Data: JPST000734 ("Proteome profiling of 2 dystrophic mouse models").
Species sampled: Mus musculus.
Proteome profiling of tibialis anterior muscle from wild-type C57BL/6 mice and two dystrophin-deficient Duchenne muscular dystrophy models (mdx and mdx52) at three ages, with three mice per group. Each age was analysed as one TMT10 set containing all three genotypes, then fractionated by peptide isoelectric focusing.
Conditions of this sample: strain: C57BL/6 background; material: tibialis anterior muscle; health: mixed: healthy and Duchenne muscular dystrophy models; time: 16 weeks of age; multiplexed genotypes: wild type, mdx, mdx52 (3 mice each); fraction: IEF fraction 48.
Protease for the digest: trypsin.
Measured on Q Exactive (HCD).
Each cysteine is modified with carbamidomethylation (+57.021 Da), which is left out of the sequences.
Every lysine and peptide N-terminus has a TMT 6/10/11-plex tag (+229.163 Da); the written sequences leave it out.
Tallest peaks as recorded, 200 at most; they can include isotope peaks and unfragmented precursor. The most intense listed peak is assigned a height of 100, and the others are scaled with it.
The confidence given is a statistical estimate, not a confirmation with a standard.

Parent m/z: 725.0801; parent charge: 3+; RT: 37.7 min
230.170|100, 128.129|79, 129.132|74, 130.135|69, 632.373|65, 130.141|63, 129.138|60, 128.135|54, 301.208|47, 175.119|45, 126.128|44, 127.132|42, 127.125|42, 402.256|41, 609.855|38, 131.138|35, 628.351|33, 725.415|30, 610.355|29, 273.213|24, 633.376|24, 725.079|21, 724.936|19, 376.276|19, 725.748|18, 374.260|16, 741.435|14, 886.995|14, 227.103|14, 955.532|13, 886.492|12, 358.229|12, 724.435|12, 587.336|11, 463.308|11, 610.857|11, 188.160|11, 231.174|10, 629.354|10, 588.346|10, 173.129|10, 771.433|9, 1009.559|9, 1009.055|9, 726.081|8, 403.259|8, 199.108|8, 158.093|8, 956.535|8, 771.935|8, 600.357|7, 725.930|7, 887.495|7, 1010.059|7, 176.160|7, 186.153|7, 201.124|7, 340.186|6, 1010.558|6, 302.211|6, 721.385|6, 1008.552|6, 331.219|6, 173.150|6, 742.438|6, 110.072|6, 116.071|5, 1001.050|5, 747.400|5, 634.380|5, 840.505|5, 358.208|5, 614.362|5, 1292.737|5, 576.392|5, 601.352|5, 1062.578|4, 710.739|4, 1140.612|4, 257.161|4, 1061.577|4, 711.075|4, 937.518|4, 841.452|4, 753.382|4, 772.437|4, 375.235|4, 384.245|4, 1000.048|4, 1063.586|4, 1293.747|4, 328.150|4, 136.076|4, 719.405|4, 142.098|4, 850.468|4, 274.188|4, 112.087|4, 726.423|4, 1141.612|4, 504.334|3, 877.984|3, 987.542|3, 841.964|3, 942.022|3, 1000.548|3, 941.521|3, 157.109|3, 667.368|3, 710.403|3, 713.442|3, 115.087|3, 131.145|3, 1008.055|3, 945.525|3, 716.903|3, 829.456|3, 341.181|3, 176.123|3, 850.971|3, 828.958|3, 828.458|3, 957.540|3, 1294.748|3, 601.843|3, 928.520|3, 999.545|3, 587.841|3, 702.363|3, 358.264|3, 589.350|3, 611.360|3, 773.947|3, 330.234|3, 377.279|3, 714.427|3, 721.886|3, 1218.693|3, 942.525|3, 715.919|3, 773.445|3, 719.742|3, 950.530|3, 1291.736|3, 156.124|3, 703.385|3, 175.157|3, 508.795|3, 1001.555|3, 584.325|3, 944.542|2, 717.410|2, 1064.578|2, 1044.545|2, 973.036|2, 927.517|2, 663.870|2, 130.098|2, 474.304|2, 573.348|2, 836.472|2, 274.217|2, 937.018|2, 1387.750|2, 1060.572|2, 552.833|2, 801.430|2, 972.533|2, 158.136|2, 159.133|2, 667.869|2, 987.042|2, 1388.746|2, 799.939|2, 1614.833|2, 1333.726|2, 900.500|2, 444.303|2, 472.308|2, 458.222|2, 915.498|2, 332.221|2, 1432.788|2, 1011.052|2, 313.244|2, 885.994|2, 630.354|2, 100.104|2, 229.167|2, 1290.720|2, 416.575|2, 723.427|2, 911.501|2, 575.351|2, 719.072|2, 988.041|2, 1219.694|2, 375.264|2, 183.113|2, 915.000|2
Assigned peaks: cleaved tag 230.170, reporter ion 128.129, reporter ion 129.132, reporter ion 130.135, y6 632.373, reporter ion 130.141, reporter ion 129.138, reporter ion 128.135, b1 301.208, y1 175.119, reporter ion 126.128, reporter ion 127.132, reporter ion 127.125, b2 402.256, y9(2+) 609.855, reporter ion 131.138, b4 628.351, parent(3+) M+1 725.415, y9(2+) M+1 610.355, a1 273.213, y6 M+1 633.376, parent(3+) 725.079, parent(3+) M+2 725.748, a2 374.260, b5 741.435, y14(2+) M+1 886.995, PE internal 227.103, b7 955.532, y14(2+) 886.492, DNK internal 587.336, y9(2+) M+2 610.857, cleaved tag M+1 231.174, b4 M+1 629.354, TV-CO internal 173.129, b10(2+) 771.433, parent(3+) M+3 726.081, b2 M+1 403.259, TP internal 199.108, y1-NH3 158.093, b7 M+1 956.535, b10(2+) M+1 771.935, a4 600.357, y14(2+) M+2 887.495, TV internal 201.124, PEI internal 340.186, b1 M+1 302.211, b5 M+1 742.438, y7 747.400, y6 M+2 634.380, b6 840.505, y3-NH3 358.208, y6-H2O 614.362, y2-NH3 257.161, b7-H2O 937.518, b10(2+) M+2 772.437, y3 375.235, b2-H2O 384.245, TPE internal 328.150, parent-NH3(3+) 719.405, b12(2+) 850.468, y2 274.188, immonium R-NH3 112.087, y14-NH3(2+) 877.984, b14-H2O(2+) M+1 942.022, b14-H2O(2+) 941.521, y1-H2O 157.109, y10(2+) 667.368, a5 713.442, reporter ion 131.145, y11(2+) 716.903, y1 M+1 176.123, b12(2+) M+1 850.971, b7 M+2 957.540, DNKD internal 702.363, y9(2+) M+3 611.360, y9 1218.693, b14-H2O(2+) M+2 942.525, parent-NH3(3+) M+1 719.742, b14(2+) 950.530, y11(2+) M+1 717.410, y4 474.304, a1 M+1 274.217, y15(2+) 937.018, y8(2+) 552.833, y10(2+) M+1 667.869, b11(2+) 799.939, y10 1333.726, NK internal 472.308, y11 1432.788, b4 M+2 630.354, b5-H2O 723.427, y5 575.351, parent-H2O(3+) 719.072, y9 M+1 1219.694, a2 M+1 375.264, TV-H2O internal 183.113
Putative peptide: ATPEIVDNKDGTVTVR
ID confidence: firm
Other possibilities: -
PTMs: only the fixed ones | Molecular formula: C88[13C]8H163N23[15N]2O31 | Theoretical neutral mass: 2172.2156 Da | Backbone bonds with an ion: 14 of 15 | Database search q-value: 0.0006 | Protein match: Filamin-B (Flnb, Q80X90) | Organism: Mus musculus | Neutral mass: 2172.218 Da | Order not fixed by the main ion series: P3-E4